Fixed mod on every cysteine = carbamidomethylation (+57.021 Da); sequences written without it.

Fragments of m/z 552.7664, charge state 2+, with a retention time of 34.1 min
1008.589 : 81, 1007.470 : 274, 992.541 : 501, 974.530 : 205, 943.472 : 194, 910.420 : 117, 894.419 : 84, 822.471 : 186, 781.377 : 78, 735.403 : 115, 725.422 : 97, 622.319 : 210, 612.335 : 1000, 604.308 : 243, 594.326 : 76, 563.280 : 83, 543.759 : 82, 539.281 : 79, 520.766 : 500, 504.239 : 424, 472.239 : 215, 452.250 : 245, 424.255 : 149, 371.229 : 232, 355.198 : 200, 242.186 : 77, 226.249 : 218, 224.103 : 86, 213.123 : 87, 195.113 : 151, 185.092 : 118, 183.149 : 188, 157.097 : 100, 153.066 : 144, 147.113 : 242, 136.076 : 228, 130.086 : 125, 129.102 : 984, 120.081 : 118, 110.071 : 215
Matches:
  PPEEEM[Oxidation]TKK - 0.99
Mods: oxidation on M6 | Calculated mass: 1103.5169 Da | Precursor error: +1.2 ppm | Intensity explained: 40% | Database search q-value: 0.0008 | Cleavage: one end was not made by the enzyme | Stretches of unproven order: E4-K8
Ions assigned:
129.102 → y1-H2O
130.086 → y1-NH3
147.113 → y1
195.113 → b2
472.239 → y8-CH4SO²⁺
504.239 → y8²⁺
520.766 → precursor-CH4SO²⁺
543.759 → precursor-H2O²⁺
781.377 → y6
894.419 → b8-CH4SO
910.420 → y7
943.472 → y8-CH4SO
1007.470 → y8

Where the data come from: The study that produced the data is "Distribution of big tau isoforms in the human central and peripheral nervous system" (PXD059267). Source organism: Homo sapiens. The proteins had been digested by trypsin. Spectra were recorded on Orbitrap Exploris 480 using HCD fragmentation.